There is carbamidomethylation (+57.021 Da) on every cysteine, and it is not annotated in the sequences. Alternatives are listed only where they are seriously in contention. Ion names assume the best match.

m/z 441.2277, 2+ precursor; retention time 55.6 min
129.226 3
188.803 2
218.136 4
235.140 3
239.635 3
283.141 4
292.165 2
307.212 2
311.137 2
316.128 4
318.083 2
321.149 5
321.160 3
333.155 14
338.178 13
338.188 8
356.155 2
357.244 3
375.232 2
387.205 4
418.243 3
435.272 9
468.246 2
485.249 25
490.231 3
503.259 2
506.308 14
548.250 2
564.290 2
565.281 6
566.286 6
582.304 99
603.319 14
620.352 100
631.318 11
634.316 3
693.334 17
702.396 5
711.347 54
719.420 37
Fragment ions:
582.304,y4
711.347,y5
485.249,y3
693.334,y5-H2O
338.178,y2
565.281,y4-NH3
283.141,y4-NH3 2+
321.160,y2-NH3
311.137,internal FY
564.290,y4-H2O
Best candidate: GIEPFYR
Est. probability: 99%
PTMs: none; Monoisotopic mass: 880.4443 Da; Explained intensity: 45%; Cleavages seen: 4 of 6; From protein: Glutathione hydrolase proenzyme 2 (ggt2, O14194); Position in protein: 266-272; Organism: Schizosaccharomyces pombe; Observed mass: 880.441 Da; Residues the ladder does not order: G1-I2, Y6-R7
Likely co-fragmented peptide: YVNAFLR, 2+, precursor 441.74. Ions: y3 435.272, y4 506.308, y5 620.352, y6 719.420

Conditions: Taxonomy: Schizosaccharomyces pombe 927. Digestion enzyme: trypsin. Tandem mass spectra were obtained on timsTOF Pro.